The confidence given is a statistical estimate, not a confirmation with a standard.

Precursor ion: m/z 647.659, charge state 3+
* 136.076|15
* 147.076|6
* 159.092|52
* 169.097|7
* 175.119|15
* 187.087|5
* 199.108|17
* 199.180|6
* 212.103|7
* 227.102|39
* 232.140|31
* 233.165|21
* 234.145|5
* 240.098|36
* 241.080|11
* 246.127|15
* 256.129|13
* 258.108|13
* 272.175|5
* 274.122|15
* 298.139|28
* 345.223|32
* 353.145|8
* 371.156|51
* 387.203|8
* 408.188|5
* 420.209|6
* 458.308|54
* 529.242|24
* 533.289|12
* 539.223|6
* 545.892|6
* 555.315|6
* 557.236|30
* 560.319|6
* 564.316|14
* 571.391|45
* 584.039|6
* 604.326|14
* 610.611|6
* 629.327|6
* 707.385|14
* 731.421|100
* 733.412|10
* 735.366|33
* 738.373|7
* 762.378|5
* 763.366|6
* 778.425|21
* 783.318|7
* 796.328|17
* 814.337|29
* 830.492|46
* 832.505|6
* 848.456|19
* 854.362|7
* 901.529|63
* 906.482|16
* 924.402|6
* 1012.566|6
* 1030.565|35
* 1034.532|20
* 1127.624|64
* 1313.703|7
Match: EQPASDWPEAVC(+57.02)LLIGR, probability 99%
PTMs: carbamidomethylation on C12; Formula: C85H133N23O27S; Theoretical neutral mass: 1939.9462 Da; Share of listed intensity explained: 72%; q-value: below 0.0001; Protein: Anaphase-promoting complex subunit 1 (ANAPC1, Q9H1A4); Species: Homo sapiens; Precursor neutral mass: 1939.955 Da
Matched peaks: 159.092 = imm. W, 169.097 = int. PA, 175.119 = y1, 199.108 = int. PE-CO, 227.102 = int. PE, 232.140 = y2, 240.098 = b2-H2O, 241.080 = b2-NH3, 246.127 = int. C(+57.02)L-CO, 256.129 = int. PAS, 258.108 = b2, 274.122 = int. C(+57.02)L, 298.139 = int. PEA, 345.223 = y3, 371.156 = int. PASD, 387.203 = int. C(+57.02)LL, 408.188 = b4-H2O, 458.308 = y4, 555.315 = y10-H2O^2, 557.236 = int. PASDW, 564.316 = y10^2, 571.391 = y5, 731.421 = y6, 796.328 = b7-H2O, 814.337 = b7, 830.492 = y7, 901.529 = y8, 1012.566 = y9-H2O, 1030.565 = y9, 1127.624 = y10, 1313.703 = y11

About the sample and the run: The sample was obtained from Homo sapiens. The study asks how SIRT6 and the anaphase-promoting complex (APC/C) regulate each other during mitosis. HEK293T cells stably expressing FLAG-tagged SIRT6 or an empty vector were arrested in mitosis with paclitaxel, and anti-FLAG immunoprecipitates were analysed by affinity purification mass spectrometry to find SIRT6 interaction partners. Sample details: strain: HEK293T; material: cells; treatment: paclitaxel (mitotic arrest); time: mitosis; medium: DMEM with 10% fetal bovine serum; extract: anti-FLAG immunoprecipitation, in-gel digest. Proteins were digested with trypsin. Data were collected with HCD fragmentation on Q Exactive HF.